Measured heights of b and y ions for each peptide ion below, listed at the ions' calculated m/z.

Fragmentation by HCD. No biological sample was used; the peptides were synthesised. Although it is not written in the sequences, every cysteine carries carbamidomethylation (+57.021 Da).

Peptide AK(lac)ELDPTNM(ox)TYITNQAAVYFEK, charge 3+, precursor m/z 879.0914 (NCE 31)
147.1128 Th, 37 y1
272.1605 Th, 100 b2
276.1554 Th, 15 y2
315.1607 Th, 18 b5++
401.2031 Th, 66 b3
423.2238 Th, 50 y3
514.2871 Th, 25 b4
535.2693 Th, 1 y9++
544.7501 Th, 11 b9++
586.2871 Th, 62 y4
629.3141 Th, 46 b5
642.3351 Th, 2 y11++
685.3555 Th, 14 y5
723.8668 Th, 3 y12++
726.3668 Th, 9 b6
756.3926 Th, 26 y6
827.4146 Th, 37 b7
827.4298 Th, 37 y7
940.4407 Th, 7 b16++
941.4575 Th, 18 b8
955.4883 Th, 10 y8
1025.4935 Th, 3 b18++
1069.5312 Th, 13 y9
1088.4928 Th, 8 b9
1170.5790 Th, 48 y10
1189.5405 Th, 3 b10
1282.6149 Th, 3 y21++
1283.6631 Th, 27 y11
1446.7263 Th, 10 y12
1547.7740 Th, 3 y13
1950.9114 Th, 1 b17

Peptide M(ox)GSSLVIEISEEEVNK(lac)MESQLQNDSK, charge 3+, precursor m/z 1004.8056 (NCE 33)
147.1128 Th, 59 y1
205.0641 Th, 62 b2
234.1448 Th, 62 y2
463.2147 Th, 75 y4
591.2733 Th, 100 y5
591.2807 Th, 100 b6
704.3574 Th, 46 y6
704.3647 Th, 46 b7
832.4159 Th, 26 y7
833.4073 Th, 41 b8
919.4479 Th, 59 y8
1048.4906 Th, 50 y9
1179.5310 Th, 97 y10
1493.6901 Th, 61 y12

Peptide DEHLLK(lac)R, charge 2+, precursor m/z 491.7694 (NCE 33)
175.1190 Th, 32 y1
245.0768 Th, 3 b2
369.7347 Th, 81 y5++
375.2350 Th, 17 y2
382.1357 Th, 41 b3
434.2560 Th, 6 y6++
488.3191 Th, 74 y3
495.2198 Th, 10 b4
601.4032 Th, 100 y4
608.3038 Th, 4 b5
738.4621 Th, 25 y5
808.4199 Th, 1 b6

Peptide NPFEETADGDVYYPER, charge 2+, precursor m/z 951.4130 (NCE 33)
175.1190 Th, 68 y1
212.1030 Th, 38 b2
304.1616 Th, 8 y2
359.1714 Th, 49 b3
401.2143 Th, 100 y3
488.2140 Th, 20 b4
564.2776 Th, 44 y4
617.2566 Th, 12 b5
727.3409 Th, 24 y5
826.4094 Th, 62 y6
998.4578 Th, 81 y8
1113.4847 Th, 56 y9
1184.5219 Th, 52 y10
1285.5696 Th, 64 y11
1414.6121 Th, 56 y12
1543.6547 Th, 52 y13
1690.7231 Th, 17 y14

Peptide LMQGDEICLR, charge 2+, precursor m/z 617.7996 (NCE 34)
175.1190 Th, 21 y1
245.1318 Th, 12 b2
288.2030 Th, 11 y2
373.1904 Th, 3 b3
430.2119 Th, 1 b4
448.2337 Th, 43 y3
495.7373 Th, 2 y8++
561.2575 Th, 1 y9++
561.3177 Th, 31 y4
690.3604 Th, 35 y5
805.3873 Th, 19 y6
862.4088 Th, 100 y7
990.4673 Th, 83 y8
1121.5078 Th, 9 y9

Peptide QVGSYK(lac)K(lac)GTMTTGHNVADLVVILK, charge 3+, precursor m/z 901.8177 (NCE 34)
147.1128 Th, 100 y1
187.1441 Th, 45 y3++
228.1343 Th, 55 b2
260.1969 Th, 75 y2
285.1557 Th, 20 b3
372.1878 Th, 15 b4
373.2809 Th, 57 y3
472.3493 Th, 41 y4
610.8717 Th, 17 y11++
684.5018 Th, 21 y6
805.9504 Th, 18 y15++
870.5659 Th, 38 y8
884.9849 Th, 63 y17++
985.0430 Th, 77 y18++
1083.6772 Th, 26 y10
1277.7576 Th, 23 y12